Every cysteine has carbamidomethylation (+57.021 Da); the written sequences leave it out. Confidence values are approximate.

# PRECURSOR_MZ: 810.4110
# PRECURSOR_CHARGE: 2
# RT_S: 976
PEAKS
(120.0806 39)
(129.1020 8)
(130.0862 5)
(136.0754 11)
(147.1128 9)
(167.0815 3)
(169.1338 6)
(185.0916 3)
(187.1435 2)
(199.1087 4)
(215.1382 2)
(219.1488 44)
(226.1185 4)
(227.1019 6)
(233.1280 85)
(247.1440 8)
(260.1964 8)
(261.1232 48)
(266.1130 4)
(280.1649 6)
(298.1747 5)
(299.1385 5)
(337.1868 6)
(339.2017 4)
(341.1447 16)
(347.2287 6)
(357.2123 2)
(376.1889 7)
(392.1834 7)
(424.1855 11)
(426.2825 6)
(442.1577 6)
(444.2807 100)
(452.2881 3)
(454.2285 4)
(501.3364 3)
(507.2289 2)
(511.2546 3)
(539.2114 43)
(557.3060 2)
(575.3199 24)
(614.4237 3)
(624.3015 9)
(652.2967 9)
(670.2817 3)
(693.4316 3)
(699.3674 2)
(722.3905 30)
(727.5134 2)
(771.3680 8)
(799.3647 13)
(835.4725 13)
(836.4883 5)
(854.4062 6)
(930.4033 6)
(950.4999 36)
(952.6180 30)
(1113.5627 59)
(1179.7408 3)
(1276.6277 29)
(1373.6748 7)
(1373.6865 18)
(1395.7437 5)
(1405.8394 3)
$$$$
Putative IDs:
1) FVPYYDLFMPSLK, about even, 50%
2) FVPYYDIFMPSLK, about even, 50%
Annotated peaks under the best match:
- Imm-F, 120.0806
- y1-H2O+, 129.1020
- y1-NH3+, 130.0862
- Imm-Y, 136.0754
- y1+, 147.1128
- int PS-H2O, 167.0815
- int PS, 185.0916
- a2+, 219.1488
- int PY-CO, 233.1280
- b2+, 247.1440
- y2+, 260.1964
- int PY, 261.1232
- int PSL-H2O, 280.1649
- int PSL, 298.1747
- y3+, 347.2287
- int DLF, 376.1889
- int YDL, 392.1834
- int PYY, 424.1855
- int YYD, 442.1577
- y4+, 444.2807
- int DLFM, 507.2289
- int PYYD, 539.2114
- y5-H2O+, 557.3060
- y5+, 575.3199
- int PYYDL, 652.2967
- y6+, 722.3905
- int PYYDLF, 799.3647
- y7+, 835.4725
- y8+, 950.4999
- y9+, 1113.5627
- y10+, 1276.6277
- y11+, 1373.6865

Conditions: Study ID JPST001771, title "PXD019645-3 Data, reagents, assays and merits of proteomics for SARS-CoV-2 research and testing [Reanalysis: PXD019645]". Sample details: material: cells. The digest was prepared with trypsin. For these measurements the instrument was Orbitrap Fusion Lumos.